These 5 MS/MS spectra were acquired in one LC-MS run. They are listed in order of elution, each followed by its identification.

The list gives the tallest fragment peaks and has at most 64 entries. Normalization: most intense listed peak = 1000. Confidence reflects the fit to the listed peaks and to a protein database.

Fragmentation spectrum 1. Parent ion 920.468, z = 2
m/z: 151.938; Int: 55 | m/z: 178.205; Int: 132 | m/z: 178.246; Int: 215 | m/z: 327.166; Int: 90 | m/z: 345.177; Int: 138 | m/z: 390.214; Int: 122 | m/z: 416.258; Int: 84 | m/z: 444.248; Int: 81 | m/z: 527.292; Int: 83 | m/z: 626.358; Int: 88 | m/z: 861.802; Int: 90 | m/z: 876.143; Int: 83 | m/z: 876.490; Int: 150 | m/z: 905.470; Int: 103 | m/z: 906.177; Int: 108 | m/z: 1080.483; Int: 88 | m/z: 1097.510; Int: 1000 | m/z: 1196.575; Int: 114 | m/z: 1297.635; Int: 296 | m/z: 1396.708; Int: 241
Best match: VSSAVVTVPAYFNDSQR
Estimated confidence: 90%
Monoisotopic mass: 1838.9163 Da
Order taken from the database: V1-A4, P9-D14, S15-R17
Peak annotations:
327.166	b4-18
345.177	b4
390.214	y3
444.248	b5
626.358	b7-18
1080.483	y9-17
1097.510	y9
1196.575	y10
1297.635	y11
1396.708	y12

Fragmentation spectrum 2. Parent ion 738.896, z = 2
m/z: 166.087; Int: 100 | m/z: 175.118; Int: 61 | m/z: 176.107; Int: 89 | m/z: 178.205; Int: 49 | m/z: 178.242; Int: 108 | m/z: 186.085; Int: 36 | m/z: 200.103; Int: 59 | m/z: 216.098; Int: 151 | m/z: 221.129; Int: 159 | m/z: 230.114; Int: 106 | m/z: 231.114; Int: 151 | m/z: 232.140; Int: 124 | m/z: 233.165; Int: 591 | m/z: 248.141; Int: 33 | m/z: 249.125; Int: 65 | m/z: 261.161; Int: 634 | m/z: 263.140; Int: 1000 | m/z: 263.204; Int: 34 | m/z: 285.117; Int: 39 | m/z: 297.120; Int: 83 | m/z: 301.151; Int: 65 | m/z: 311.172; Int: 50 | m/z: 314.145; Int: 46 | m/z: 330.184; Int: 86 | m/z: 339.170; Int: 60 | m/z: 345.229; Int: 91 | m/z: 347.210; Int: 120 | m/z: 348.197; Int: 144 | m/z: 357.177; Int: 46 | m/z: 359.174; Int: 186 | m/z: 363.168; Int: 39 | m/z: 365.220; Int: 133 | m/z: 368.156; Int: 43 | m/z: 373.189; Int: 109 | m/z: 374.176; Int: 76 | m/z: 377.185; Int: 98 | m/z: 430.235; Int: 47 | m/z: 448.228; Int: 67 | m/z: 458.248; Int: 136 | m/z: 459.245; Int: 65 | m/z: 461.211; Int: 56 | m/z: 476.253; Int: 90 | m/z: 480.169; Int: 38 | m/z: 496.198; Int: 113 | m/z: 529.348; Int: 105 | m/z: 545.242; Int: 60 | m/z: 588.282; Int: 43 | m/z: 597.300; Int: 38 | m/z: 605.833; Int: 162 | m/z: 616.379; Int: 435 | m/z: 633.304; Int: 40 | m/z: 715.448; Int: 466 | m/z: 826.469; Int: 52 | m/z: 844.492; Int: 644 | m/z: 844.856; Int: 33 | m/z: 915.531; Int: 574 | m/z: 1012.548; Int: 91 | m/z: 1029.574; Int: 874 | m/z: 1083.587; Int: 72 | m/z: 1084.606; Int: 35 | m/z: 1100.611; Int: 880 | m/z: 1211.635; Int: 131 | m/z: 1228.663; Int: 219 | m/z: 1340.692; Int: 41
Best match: FTQANAEVSALLGR
Estimated confidence: 99%
Monoisotopic mass: 1475.7732 Da
Order taken from the database: F1-T2, A10-L11
Peak annotations:
175.118	y1
200.103	int. QA
221.129	a2
230.114	int. TQ
231.114	b2-18
232.140	y2
249.125	b2
301.151	int. TQA
314.145	int. QAN
345.229	y3
359.174	b3-18
377.185	b3
448.228	b4
529.348	y5
545.242	b5-17
605.833	y12-18^2
616.379	y6
633.304	b6
715.448	y7
844.492	y8
915.531	y9
1012.548	y10-17
1029.574	y10
1083.587	y11-17
1100.611	y11
1211.635	y12-17
1228.663	y12

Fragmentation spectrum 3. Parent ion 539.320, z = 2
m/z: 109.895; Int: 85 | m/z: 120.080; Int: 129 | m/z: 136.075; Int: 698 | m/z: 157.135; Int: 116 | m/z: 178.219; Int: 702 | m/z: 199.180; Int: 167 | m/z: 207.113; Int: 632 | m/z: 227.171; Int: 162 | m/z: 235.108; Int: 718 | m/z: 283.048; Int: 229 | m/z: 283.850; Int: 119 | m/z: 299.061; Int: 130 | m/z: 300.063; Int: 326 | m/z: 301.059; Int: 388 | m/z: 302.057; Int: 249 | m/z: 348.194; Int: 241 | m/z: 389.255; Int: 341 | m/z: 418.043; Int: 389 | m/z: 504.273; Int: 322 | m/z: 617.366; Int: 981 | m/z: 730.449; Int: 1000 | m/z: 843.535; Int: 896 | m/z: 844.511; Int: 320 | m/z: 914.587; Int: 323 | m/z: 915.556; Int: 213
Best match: YALLLDTIR
Estimated confidence: 99%
Monoisotopic mass: 1076.6230 Da
Order taken from the database: Y1-A2, T7-R9
Peak annotations:
136.075	imm(Y)
207.113	a2
235.108	b2
348.194	b3
389.255	y3
504.273	y4
617.366	y5
730.449	y6
843.535	y7

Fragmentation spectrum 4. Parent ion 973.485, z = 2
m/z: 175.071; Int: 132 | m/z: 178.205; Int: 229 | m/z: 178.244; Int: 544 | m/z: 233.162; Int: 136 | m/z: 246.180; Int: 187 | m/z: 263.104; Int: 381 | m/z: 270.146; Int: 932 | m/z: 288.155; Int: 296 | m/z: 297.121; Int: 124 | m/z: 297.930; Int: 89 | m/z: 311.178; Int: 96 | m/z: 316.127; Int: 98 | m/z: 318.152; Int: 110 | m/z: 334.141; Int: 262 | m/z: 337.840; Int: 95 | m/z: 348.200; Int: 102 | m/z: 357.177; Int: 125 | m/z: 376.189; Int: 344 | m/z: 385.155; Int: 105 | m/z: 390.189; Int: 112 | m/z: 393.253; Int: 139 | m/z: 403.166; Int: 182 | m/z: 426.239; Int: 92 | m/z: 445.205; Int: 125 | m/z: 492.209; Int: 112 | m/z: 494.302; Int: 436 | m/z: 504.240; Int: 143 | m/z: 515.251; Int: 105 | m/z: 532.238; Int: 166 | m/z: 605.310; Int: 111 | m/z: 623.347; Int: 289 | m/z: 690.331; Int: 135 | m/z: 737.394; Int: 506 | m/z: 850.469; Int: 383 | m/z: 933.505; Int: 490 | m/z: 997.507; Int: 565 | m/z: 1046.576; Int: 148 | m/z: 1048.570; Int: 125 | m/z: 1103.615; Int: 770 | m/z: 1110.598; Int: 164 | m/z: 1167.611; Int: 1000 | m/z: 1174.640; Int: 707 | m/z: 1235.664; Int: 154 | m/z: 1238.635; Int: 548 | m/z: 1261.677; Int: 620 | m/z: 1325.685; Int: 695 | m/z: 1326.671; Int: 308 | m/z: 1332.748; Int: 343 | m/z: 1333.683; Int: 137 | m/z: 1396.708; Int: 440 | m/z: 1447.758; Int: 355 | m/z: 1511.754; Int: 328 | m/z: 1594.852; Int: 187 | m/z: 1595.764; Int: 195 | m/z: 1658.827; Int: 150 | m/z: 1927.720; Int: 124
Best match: SSIFDASAGIM[+15.9949]LNETFVK
Estimated confidence: 99%
Monoisotopic mass: 1944.9503 Da
Order taken from the database: V17-K18
Peak annotations:
175.071	b2
246.180	y2
263.104	int. FD
270.146	b3-18
288.155	b3
318.152	int. GIM[+15.9949]
334.141	int. FDA
357.177	int. LNE
376.189	int. IFD
393.253	y3
492.209	int. NETF
494.302	y4
532.238	b5-18
623.347	y5
737.394	y6
850.469	y7
933.505	y8-64
997.507	y8
1103.615	y10-64
1110.598	y9
1167.611	y10
1238.635	y11
1325.685	y12
1396.708	y13
1447.758	y14-64
1511.754	y14
1658.827	y15

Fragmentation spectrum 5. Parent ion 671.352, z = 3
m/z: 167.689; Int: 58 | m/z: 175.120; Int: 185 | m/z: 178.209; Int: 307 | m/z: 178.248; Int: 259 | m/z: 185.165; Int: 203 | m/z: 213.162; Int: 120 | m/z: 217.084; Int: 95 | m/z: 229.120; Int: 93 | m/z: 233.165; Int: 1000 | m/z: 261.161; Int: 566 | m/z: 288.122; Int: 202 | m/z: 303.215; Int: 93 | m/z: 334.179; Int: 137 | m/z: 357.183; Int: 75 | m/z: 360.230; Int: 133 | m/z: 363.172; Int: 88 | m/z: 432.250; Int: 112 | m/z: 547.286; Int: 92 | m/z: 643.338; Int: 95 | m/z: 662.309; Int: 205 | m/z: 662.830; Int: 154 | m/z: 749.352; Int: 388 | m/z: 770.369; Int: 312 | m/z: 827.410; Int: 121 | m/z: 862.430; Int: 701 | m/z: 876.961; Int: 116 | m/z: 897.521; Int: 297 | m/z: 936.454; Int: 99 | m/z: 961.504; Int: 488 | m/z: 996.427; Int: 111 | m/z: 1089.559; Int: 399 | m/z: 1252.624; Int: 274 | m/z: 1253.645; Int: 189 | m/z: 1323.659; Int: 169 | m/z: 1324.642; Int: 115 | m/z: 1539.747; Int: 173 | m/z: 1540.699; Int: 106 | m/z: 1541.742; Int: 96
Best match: FIVISEAYQVLSDDEKR
Estimated confidence: 99%
Monoisotopic mass: 2011.0262 Da
Order taken from the database: F1-I2, S5-E6, D14-E15
Peak annotations:
175.120	y1
185.165	int. IV-28
213.162	int. IV
217.084	int. SE
233.165	a2
261.161	b2
288.122	int. SEA
303.215	y2
360.230	b3
547.286	y4
662.309	y5
749.352	y6
770.369	y13^2
862.430	y7
961.504	y8
1089.559	y9
1252.624	y10
1323.659	y11
1539.747	y13

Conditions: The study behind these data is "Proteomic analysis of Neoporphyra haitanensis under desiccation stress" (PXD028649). The sample material stems from Pyropia haitanensis. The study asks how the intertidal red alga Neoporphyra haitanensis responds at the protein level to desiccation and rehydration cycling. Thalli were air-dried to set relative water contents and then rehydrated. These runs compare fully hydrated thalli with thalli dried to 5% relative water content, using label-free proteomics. The sample: material: thalli; treatment: hydrated (control). The peptides come from proteins digested with trypsin. Spectra from Orbitrap Fusion Lumos, fragmentation method HCD.